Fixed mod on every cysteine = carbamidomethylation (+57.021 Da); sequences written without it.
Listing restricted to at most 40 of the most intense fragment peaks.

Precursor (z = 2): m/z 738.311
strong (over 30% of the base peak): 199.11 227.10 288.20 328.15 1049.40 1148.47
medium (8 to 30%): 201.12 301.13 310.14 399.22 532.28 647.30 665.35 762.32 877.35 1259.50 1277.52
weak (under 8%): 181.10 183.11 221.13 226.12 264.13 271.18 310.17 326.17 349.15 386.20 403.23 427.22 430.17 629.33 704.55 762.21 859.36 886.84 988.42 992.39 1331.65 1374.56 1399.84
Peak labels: 288.20 -> y2 +LR, 403.23 -> y3 +D, 532.28 -> y4 +E, 647.30 -> y5 +D, 762.32 -> y6 +D, 877.35 -> y7 +D, 992.39 -> y8 +D, 1049.40 -> y9 +G, 1148.47 -> y10 +V, 1277.52 -> y11 +E, 1374.56 -> y12 +P, 199.11 -> b2 +TP, 328.15 -> b3 +E, 427.22 -> b4 +V, 271.18 -> y2-NH3, 386.20 -> y3-NH3, 430.17 -> y7-H2O²⁺, 1259.50 -> y11-H2O, 181.10 -> b2-H2O, 310.14 -> b3-H2O, 399.22 -> a4, 227.10 -> internal PE, 326.17 -> internal PEV
Proposed peptides:
  TPEVGDDDDEDLR | 0.99
Calculated mass: 1474.6060 Da
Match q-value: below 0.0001
Taxon: Leishmania mexicana
Neutral mass: 1474.607 Da
Residues whose order the peaks leave open: L12-R13

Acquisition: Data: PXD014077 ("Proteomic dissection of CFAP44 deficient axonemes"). Derived from Leishmania mexicana MHOM/GT/2001/U1103. enzyme=trypsin. How were the spectra acquired? On Q Exactive, using HCD.